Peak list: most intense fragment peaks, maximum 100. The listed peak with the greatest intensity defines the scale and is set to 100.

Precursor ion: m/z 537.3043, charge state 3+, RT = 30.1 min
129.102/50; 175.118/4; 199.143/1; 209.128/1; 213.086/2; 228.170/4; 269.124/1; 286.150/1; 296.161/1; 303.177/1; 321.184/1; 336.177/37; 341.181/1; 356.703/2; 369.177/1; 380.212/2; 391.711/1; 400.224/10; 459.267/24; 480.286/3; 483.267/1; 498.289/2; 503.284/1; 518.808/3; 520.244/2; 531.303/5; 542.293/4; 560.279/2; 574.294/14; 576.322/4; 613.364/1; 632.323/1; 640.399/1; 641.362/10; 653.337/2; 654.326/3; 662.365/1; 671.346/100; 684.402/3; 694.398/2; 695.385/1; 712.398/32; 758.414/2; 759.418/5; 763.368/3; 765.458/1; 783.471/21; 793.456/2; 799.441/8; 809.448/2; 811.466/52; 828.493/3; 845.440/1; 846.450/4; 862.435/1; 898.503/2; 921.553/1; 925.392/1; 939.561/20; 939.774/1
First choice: (ac)-ERTLVAVKPDGVQR
Posterior probability: 0.25
Neutral mass: 1608.891 Da
Peaks accounted for: 175.118 = y(1) | 213.086 = int. PD | 228.170 = int. VK | 286.150 = y(2)-NH3 | 303.177 = y(2) | 321.184 = b(5)++ | 336.177 = y(6)++ | 341.181 = int. KPD | 356.703 = b(6)++ | 369.177 = int. PDGV | 391.711 = y(7)-NH3++ | 400.224 = y(7)++ | 459.267 = y(4) | 480.286 = y(13)+++ | 518.808 = b(9)++ | 531.303 = p-H2O+++ | 542.293 = b(4) | 574.294 = y(5) | 576.322 = b(10)++ | 613.364 = a(5) | 641.362 = b(5) | 653.337 = y(6)-H2O | 671.346 = y(6) | 684.402 = a(6) | 712.398 = b(6) | 783.471 = a(7) | 793.456 = b(7)-H2O | 799.441 = y(7) | 811.466 = b(7) | 898.503 = y(8) | 921.553 = b(8)-H2O | 939.561 = b(8)

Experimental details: Taxonomy: Homo sapiens. Recorded for this sample: strain: HEK293T; material: cells; treatment: bait: NME4. Protein digestion was performed with trypsin. Acquisition: HCD on Q Exactive HF.